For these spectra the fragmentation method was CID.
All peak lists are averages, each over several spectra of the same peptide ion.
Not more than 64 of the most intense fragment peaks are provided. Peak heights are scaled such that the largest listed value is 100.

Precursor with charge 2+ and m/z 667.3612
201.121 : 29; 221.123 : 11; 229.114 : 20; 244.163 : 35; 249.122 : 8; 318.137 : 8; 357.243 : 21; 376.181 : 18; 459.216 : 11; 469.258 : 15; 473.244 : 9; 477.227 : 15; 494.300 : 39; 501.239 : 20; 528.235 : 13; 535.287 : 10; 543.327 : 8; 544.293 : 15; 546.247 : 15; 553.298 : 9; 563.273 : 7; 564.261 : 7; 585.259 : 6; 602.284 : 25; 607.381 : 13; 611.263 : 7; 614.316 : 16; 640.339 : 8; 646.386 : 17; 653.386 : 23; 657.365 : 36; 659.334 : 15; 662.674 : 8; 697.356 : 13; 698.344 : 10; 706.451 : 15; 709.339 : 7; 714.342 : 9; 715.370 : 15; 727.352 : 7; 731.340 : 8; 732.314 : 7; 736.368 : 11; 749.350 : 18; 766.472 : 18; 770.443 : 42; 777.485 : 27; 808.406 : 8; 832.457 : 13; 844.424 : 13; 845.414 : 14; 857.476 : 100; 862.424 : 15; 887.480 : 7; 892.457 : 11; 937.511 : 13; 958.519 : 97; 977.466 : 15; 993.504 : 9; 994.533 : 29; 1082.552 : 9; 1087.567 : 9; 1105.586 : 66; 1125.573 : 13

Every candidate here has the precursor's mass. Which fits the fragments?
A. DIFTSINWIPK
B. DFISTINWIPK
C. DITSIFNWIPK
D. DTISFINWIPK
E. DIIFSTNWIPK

Candidate A. How many b and y ions does each candidate match? 14 for A, 9 for B, 8 for C, 7 for D and 8 for E.

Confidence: 99%
Assignments: 201.121 (a2), 221.123 (int FT-CO), 229.114 (b2), 244.163 (y2), 249.122 (int FT), 357.243 (y3), 376.181 (b3), 459.216 (b4-H2O), 477.227 (b4), 501.239 (int SINW), 543.327 (y4), 544.293 (y9-H2O^2), 546.247 (b5-H2O), 553.298 (y9^2), 564.261 (b5), 640.339 (y5-NH3), 657.365 (y5), 659.334 (b6-H2O), 770.443 (y6), 857.476 (y7), 958.519 (y8), 977.466 (b8), 1087.567 (y9-H2O), 1105.586 (y9)